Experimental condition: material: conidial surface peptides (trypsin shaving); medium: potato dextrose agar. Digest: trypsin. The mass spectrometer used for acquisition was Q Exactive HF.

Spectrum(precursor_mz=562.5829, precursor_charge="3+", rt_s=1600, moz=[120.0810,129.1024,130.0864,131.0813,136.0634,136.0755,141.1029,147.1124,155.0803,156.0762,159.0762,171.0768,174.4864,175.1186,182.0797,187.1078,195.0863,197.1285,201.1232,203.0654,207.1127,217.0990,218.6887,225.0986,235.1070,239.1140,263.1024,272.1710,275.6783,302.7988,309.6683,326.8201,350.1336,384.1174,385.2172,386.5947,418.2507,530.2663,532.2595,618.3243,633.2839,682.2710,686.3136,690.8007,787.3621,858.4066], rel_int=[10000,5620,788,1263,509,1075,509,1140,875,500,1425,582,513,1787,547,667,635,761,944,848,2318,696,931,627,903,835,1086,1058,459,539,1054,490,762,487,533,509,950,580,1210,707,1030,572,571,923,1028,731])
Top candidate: ASFDSDTSAADAERSR
Reliability: 90%
Molecular formula: C66H104N22O30; Theoretical neutral mass: 1684.7289 Da; Error: -1.2 ppm; Neutral mass: 1684.727 Da; Order not fixed by the main ion series: A1-S2, S5-D6, T7-D11, A12-E13, R14-S15
Peak annotations: 120.08 -> immonium F, 131.08 -> a2+, 159.08 -> b2+, 175.12 -> y1+, 203.07 -> internal-DS, 207.11 -> internal-SF-CO, 235.11 -> internal-SF, 263.10 -> internal-FD, 309.67 -> y5++, 350.13 -> internal-SFD, 418.25 -> y3+, 530.27 -> y4-NH3+, 532.26 -> y10++, 618.32 -> y5+, 633.28 -> y12++, 690.80 -> y13++, 787.36 -> y7-NH3+, 858.41 -> y8-NH3+